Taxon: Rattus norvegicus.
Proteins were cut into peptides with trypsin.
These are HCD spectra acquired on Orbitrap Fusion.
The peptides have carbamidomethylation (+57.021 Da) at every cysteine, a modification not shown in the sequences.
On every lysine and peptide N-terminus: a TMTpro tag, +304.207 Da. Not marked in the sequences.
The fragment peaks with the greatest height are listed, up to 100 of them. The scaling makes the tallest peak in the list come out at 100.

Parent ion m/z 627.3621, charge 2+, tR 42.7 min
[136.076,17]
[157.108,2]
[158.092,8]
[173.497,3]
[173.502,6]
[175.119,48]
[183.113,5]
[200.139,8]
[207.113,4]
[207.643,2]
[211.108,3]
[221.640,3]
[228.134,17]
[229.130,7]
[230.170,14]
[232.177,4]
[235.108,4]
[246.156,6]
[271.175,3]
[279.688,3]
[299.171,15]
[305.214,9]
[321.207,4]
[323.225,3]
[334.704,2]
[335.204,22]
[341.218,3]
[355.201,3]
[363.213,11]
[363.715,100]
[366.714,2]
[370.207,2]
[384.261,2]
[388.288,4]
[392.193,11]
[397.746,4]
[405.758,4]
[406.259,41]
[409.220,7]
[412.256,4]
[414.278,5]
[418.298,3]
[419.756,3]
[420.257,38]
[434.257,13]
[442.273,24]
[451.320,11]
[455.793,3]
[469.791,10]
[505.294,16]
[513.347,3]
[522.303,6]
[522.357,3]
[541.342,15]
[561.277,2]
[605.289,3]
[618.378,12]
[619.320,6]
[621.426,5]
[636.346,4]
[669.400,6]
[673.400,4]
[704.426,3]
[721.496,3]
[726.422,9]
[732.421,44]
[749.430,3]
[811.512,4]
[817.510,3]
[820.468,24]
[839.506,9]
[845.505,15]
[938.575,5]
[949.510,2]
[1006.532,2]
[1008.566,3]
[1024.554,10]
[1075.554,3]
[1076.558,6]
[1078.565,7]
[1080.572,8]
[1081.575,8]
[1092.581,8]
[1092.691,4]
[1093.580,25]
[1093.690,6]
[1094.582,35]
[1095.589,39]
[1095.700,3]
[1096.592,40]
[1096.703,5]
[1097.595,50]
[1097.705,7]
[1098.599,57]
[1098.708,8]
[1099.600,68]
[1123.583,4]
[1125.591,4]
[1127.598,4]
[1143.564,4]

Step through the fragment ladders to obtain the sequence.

Precursor record: m/z 627.3621 | charge 2+ | neutral mass 1252.710 Da.

y series, reading in from the C-terminus, initial value water plus a proton (19.018):
y1 175.119: +156.101 = R
y2 246.156: +71.037 = A
y3 409.220: +163.064 = Y
y4 522.303: +113.083 = L/I
y5 636.346: +114.043 = N
y6 749.430: +113.084 = L/I
y7 820.468: +71.038 = A
From the last y ion to the whole peptide (MH+): 433.25 = E with the terminal +304.21

b series read N-terminus first; origin at a proton (1.007):
b1 434.257: +433.250 = E with the terminal +304.21
b2 505.294: +71.037 = A
b3 618.378: +113.084 = L/I
b4 732.421: +114.043 = N
b5 845.505: +113.084 = L/I
b6 1008.566: +163.061 = Y
(MH+ - H2O) less the final b ion: 227.14 = possibly A + R, or L/I + N, or Q + V

The peptide assignment is EALNIYAR, for which the calculated mass is 1252.710 Da. Telling L from I takes more than these masses.

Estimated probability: 99%
Marked peaks:
* 136.08 = imm(Y)
* 157.11 = y1-H2O
* 158.09 = y1-NH3
* 175.12 = y1
* 229.13 = y2-NH3
* 246.16 = y2
* 299.17 = internal ALN
* 305.21 = cleaved tag
* 341.22 = internal LNI
* 392.19 = y3-NH3
* 406.26 = a1
* 409.22 = y3
* 412.26 = internal ALNI
* 434.26 = b1
* 505.29 = b2
* 522.30 = y4
* 618.38 = b3
* 619.32 = y5-NH3
* 636.35 = y5
* 704.43 = a4
* 732.42 = b4
* 749.43 = y6
* 817.51 = a5
* 820.47 = y7
* 845.51 = b5
* 1008.57 = b6